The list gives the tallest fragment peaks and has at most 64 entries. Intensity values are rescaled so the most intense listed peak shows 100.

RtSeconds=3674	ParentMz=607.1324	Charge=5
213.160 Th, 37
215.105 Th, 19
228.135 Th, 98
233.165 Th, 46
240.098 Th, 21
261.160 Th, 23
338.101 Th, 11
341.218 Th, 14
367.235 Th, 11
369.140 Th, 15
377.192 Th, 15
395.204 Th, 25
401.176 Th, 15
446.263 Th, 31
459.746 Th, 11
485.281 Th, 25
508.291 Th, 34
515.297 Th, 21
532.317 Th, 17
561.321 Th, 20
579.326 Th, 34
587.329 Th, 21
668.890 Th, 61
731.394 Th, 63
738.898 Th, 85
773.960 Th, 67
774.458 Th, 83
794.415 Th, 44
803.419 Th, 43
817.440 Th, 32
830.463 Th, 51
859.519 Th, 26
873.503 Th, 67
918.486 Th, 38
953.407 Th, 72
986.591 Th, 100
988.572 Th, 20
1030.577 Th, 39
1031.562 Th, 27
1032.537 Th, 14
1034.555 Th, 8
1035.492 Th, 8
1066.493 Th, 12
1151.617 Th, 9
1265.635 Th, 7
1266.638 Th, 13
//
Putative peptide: HASVLAESGINYDKPLPPIQVASLRAER (tentative, 60%); alternatively something else (tentative, 40%)
Observed mass: 3030.626 Da
Peak identities:
mz,ion
515.297,y9^2
668.890,y12^2
446.263,y12^3
773.960,y14^2
395.204,b4
508.291,b5
579.326,b6
377.192,b4-H2O
561.321,b6-H2O
774.458,y14^2+i

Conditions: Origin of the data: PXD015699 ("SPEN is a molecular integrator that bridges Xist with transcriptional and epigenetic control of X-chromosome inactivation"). Species sampled: Mus musculus. The sample: material: nuclear extract; extract: GFP-trap immunoprecipitate. Digestion: trypsin. Fragmentation was carried out by HCD, with Q Exactive HF-X as the instrument.